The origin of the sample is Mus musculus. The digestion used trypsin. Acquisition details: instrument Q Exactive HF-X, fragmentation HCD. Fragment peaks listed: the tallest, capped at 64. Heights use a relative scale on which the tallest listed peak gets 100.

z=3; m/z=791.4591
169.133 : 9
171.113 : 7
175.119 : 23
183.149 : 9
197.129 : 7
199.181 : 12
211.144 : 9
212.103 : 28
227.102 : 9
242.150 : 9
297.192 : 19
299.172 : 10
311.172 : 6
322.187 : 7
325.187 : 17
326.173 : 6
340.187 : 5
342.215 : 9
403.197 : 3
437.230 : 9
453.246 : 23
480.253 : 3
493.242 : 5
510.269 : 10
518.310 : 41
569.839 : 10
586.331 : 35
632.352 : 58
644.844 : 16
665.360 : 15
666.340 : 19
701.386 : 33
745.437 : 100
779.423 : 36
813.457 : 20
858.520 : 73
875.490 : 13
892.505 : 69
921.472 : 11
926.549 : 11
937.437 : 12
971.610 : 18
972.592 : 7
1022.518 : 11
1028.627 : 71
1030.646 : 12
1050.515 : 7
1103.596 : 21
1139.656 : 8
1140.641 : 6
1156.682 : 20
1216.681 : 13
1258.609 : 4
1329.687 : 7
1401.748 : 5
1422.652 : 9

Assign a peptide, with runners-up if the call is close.
IWHTQLLPGGLQGLILNPVFR (near certain, 99%)

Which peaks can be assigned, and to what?
175.119  y1
322.187  y2
518.310  y4
632.352  y5
745.437  y6
858.520  y7
971.610  y8
1028.627  y9
1156.682  y10
437.230  b3
666.340  b5
779.423  b6
892.505  b7
1103.596  b10
1216.681  b11
701.386  b13 2+
1139.656  y10-NH3
169.133  internal PV-CO
171.113  internal GL
183.149  internal LP-CO
197.129  internal PV
211.144  internal LP
212.103  internal NP
242.150  internal QL
299.172  internal GLQ
311.172  internal NPV
325.187  internal LNP
453.246  internal PGGLQ
480.253  internal HTQL
510.269  internal PGGLQG

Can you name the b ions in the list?
b3, b5, b6, b7, b10, b11 and b13.

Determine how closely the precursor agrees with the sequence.
Calculation gives m/z 791.4582, hence an error of +1.1 ppm.

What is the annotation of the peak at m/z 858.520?
The ion at m/z 858.520 is y7, corresponding to the last 7 residues (ILNPVFR), charge 1+.